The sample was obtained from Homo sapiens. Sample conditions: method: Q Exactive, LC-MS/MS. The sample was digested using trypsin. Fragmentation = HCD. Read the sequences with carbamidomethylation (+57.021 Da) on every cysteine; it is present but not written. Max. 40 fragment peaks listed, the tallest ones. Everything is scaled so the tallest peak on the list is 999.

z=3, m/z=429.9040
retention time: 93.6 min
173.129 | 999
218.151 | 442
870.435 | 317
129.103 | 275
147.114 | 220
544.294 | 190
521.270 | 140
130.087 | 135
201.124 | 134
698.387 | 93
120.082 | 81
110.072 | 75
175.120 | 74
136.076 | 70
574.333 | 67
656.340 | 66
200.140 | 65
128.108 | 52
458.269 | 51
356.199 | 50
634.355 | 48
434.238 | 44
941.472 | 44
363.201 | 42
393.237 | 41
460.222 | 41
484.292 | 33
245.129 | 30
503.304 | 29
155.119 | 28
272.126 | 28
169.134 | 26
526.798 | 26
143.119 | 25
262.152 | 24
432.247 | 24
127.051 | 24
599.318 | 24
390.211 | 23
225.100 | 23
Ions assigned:
y1 +K 147.11
y2 +A 218.15
y4 +VD 432.25
y8^2 458.27
y10^2 +GD 544.29
y10^3 363.20
b2 +SL 201.12
y1-18 129.10
y1-17 130.09
y2-18 200.14
a2 173.13
internal GDV 272.13
internal DVLR 484.29
First choice: SLGDVLRDVDAK (good)
Modified residues: none; Formula: C54H94N16O20; Monoisotopic mass: 1286.6830 Da; Explained intensity: 62%; Backbone bonds with an ion: 5 of 11; Protein match: Translation initiation factor eIF2B subunit epsilon (EIF2B5, Q13144); Taxon: Homo sapiens